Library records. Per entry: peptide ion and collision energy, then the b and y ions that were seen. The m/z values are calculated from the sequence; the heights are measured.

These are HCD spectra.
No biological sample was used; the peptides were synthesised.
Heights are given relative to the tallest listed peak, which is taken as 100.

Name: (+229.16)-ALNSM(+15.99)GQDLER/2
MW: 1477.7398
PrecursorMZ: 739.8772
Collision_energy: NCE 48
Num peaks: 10
175.119 100 y1
301.207 93 b1
304.162 12 y2
414.291 47 b2
417.246 65 y3
528.334 35 b3
532.273 5 y4
615.366 25 b4
660.331 2 y5
717.353 12 y6

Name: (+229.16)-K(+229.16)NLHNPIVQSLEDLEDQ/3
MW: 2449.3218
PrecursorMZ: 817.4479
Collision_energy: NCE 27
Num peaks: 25
147.076 54 y1
262.103 100 y2
391.146 22 y3
476.311 14 b4^2
504.230 10 y4
533.332 42 b5^2
581.858 6 b6^2
619.257 8 y5
638.401 56 b7^2
687.935 70 b8^2
748.300 6 y6
751.964 58 b9^2
795.480 28 b10^2
852.022 22 b11^2
861.384 2 y7
916.543 50 b12^2
948.416 2 y8
951.614 4 b4
974.057 90 b13^2
1030.599 40 b14^2
1065.657 8 b5
1076.474 4 y9
1095.120 60 b15^2
1152.634 28 b16^2
1374.862 2 b8

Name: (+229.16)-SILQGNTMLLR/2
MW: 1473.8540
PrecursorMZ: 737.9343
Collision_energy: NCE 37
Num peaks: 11
175.119 100 y1
288.203 17 y2
317.202 87 b1
401.287 10 y3
430.286 59 b2
532.328 8 y4
543.370 54 b3
633.375 7 y5
671.429 33 b4
728.450 22 b5
747.418 3 y6